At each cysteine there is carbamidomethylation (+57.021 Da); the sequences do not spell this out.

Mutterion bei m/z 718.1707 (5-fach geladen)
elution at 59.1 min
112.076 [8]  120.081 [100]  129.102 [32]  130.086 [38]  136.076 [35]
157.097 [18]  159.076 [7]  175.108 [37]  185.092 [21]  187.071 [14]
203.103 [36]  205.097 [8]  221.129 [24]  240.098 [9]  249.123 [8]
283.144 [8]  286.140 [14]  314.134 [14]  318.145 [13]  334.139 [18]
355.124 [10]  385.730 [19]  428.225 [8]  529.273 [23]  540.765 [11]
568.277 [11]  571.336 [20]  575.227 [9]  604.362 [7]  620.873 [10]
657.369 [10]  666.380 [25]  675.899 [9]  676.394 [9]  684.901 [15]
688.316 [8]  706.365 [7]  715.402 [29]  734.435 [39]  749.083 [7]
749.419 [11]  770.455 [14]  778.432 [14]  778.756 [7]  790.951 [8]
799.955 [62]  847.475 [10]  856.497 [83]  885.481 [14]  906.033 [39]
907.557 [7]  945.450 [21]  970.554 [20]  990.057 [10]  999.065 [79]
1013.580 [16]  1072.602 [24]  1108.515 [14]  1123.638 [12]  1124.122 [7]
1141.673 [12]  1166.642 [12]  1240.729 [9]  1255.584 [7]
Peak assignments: imm F = 120.08, y15^2 = 856.50, y18^2 = 999.07, y14^2 = 799.96, y13^2 = 734.44, y16^2 = 906.03, y1-NH3 = 130.09, a2 = 175.11, b2 = 203.10, imm Y = 136.08, y1-H2O = 129.10, y19^3 = 715.40, y18^3 = 666.38, y19^2 = 1072.60, internal TF-CO = 221.13, y5 = 529.27, b2-H2O = 185.09, b8 = 945.45, y10^2 = 571.34, y17^2 = 970.55, y7^2 = 385.73, internal FGE = 334.14, y9 = 1013.58, y12^2 = 684.90, internal GE = 187.07, y7 = 770.46, b9 = 1108.52, b3-H2O = 314.13, y8 = 885.48, internal GEV = 286.14, y10 = 1141.67, y21^2 = 1166.64, y20^3 13C = 749.42, internal KEYF = 568.28, y11^2 = 620.87, y6 = 657.37, y18-H2O^2 = 990.06, y12-NH3^2 = 676.39, y12-H2O^2 = 675.90, b5 = 575.23, y11 = 1240.73, b6 = 688.32, internal FG = 205.10, y4 = 428.23, y14-H2O^2 = 790.95, internal TF = 249.12, internal TG = 159.08, y20^3 = 749.08, y16^3 = 604.36, b10 = 1255.58
Likeliest peptide: TTEQDLKEYFSTFGEVLMVQVKKDLKTGHSK
Posterior probability: 0.90
Runners-up: nothing close
Modified residues: none; Elemental formula: C160H256N40O51S; Calculated mass: 3585.8389 Da; Precursor error: -6.1 ppm; Intensity explained: 89%; Protein match: TAR DNA-binding protein 43 (TARDBP, Q13148); Location: 115-145; Protein's organism: Homo sapiens; Stretches of unproven order: E3-D5, K7-E8, G28-K31

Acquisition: organism=Homo sapiens. Cleavage enzyme: trypsin. Peptides were fragmented with HCD.